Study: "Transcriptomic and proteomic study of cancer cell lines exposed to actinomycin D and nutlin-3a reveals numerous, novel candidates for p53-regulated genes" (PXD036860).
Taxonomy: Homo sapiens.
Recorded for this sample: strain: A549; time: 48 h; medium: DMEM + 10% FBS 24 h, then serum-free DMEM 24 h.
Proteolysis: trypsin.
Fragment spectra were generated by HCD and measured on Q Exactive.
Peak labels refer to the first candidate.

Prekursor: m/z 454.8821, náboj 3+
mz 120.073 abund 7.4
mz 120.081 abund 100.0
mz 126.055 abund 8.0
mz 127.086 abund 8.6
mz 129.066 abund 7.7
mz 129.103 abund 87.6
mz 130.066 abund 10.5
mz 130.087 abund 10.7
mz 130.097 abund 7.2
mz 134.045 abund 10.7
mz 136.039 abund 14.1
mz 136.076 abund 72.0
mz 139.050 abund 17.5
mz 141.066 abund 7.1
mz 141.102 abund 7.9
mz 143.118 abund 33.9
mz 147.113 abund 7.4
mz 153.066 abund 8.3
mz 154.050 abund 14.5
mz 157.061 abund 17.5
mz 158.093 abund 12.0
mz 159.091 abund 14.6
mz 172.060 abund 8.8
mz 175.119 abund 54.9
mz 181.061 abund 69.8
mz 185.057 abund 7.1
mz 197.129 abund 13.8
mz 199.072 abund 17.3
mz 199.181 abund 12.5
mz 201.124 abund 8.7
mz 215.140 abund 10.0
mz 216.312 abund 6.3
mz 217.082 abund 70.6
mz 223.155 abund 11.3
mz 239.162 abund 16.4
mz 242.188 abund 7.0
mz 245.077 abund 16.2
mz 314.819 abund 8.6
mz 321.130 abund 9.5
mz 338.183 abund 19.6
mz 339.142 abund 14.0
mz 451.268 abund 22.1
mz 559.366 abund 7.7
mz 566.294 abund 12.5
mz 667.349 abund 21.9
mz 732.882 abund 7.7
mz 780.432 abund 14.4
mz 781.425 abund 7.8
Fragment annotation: 175.119 y1, 338.183 y2, 451.268 y3, 566.294 y4, 667.349 y5, 780.432 y6, 245.077 b2, 158.093 y1-NH3, 217.082 a2, 321.130 int(SNH-H2O), 339.142 int(SNH), 136.076 imm(Y)
First choice: DESNHLTDLYR
Est. probability: 0.99
Modifications: none; Monoisotopic mass: 1361.6212 Da; Precursor mass error: +2.4 ppm; Share of listed intensity explained: 35%; Backbone bonds with an ion: 7 of 10; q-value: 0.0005; From protein: Platelet-derived growth factor D (PDGFD, Q9GZP0); Protein positions: 41-51; Taxon: Homo sapiens